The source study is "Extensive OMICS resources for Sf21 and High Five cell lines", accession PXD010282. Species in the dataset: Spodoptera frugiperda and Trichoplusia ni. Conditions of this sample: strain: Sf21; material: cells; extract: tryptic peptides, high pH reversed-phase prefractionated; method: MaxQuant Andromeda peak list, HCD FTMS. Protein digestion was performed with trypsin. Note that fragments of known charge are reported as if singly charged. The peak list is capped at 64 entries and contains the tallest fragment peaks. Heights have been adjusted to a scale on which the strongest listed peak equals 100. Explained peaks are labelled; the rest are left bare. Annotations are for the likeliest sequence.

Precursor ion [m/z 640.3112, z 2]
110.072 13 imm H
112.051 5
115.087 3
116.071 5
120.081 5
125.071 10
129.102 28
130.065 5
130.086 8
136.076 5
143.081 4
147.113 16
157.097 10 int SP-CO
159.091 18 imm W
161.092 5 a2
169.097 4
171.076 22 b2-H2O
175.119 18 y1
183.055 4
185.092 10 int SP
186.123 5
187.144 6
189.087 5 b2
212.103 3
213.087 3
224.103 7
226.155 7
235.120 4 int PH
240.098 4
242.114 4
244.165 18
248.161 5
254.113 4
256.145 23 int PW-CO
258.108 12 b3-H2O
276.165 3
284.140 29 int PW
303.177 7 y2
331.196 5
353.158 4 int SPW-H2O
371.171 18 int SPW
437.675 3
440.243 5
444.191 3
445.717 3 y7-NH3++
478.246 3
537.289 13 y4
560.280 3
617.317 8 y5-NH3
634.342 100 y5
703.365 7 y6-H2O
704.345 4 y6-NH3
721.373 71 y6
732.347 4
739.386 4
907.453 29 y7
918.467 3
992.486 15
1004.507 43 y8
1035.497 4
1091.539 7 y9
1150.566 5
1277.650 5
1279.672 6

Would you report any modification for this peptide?
Negative.

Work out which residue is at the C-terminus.
Arginine [R].

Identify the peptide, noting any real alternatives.
STSPWSPPHQR (high, 99%)

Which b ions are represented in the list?
b2.

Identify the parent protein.
Epsin-2 isoform X1 (LOC118263954, A0A9R0E823, Spodoptera frugiperda), residues 548 to 558.

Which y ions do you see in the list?
y1, y2, y4, y5, y6, y7, y8 and y9.